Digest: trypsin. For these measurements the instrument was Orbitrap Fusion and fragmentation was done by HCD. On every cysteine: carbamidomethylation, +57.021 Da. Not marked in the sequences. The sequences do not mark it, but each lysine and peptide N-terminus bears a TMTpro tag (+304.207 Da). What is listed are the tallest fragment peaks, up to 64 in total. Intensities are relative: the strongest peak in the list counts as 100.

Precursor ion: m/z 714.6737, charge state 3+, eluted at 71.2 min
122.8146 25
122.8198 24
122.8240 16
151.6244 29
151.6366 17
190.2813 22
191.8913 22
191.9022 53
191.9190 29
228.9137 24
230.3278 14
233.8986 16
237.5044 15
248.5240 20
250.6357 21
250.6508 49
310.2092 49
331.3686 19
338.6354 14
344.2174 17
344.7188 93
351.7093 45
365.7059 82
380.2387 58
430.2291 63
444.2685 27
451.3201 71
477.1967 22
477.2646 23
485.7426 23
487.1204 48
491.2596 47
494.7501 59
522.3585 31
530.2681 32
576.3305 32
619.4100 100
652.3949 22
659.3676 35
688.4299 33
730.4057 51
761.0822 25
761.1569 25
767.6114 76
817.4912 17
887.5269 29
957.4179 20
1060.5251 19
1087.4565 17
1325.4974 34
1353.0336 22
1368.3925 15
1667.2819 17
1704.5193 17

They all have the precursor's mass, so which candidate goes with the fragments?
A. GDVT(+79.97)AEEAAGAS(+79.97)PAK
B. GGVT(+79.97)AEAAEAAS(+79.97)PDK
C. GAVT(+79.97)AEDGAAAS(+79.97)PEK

Which one? A, GDVT(+79.97)AEEAAGAS(+79.97)PAK. Matches among the b and y ions: 7 for A, 1 for B and 1 for C.

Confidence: very high, 99%
Peak labels:
310.2092 y3^2+
344.7188 y4-H3PO4^2+
380.2387 y5-H3PO4^2+
444.2685 y7-H3PO4^2+
451.3201 y1
477.2646 b2
522.3585 y2
576.3305 b3
619.4100 y3
659.3676 b4-H3PO4
688.4299 y4-H3PO4
730.4057 b5-H3PO4
887.5269 y7-H3PO4
957.4179 b6